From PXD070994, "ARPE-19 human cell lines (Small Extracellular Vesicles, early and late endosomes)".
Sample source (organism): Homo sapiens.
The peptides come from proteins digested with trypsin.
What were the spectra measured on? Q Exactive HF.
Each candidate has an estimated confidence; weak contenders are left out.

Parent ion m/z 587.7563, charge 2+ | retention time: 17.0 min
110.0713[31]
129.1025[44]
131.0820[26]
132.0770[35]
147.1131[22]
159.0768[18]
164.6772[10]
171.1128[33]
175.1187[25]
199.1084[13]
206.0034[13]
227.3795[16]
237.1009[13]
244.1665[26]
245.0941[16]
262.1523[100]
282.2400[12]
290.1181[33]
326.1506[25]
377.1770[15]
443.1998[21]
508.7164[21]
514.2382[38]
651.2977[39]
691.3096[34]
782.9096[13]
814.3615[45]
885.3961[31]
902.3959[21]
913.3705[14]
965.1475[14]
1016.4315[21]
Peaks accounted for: 175.1187: y1 +R; 262.1523: y2 +S; 377.1770: y3 +D; 514.2382: y4 +H; 651.2977: y5 +H; 326.1506: y5(2+); 814.3615: y6 +Y; 885.3961: y7 +A; 443.1998: y7(2+); 1016.4315: y8 +M; 508.7164: y8(2+); 159.0768: b2 +SA; 290.1181: b3 +M; 913.3705: b8; 131.0820: a2; 110.0713: immonium H
First choice: SAMAYHHDSR - 99%
Modifications: none
Chemical formula: C48H71N17O16S
Calculated monoisotopic mass: 1173.4985 Da
Share of listed intensity explained: 60%
Bonds covered: 8 of 9
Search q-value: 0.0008
Protein: WD repeat and FYVE domain-containing protein 1 (WDFY1, Q8IWB7)
Protein's organism: Homo sapiens
Residues the ladder does not order: S1-A2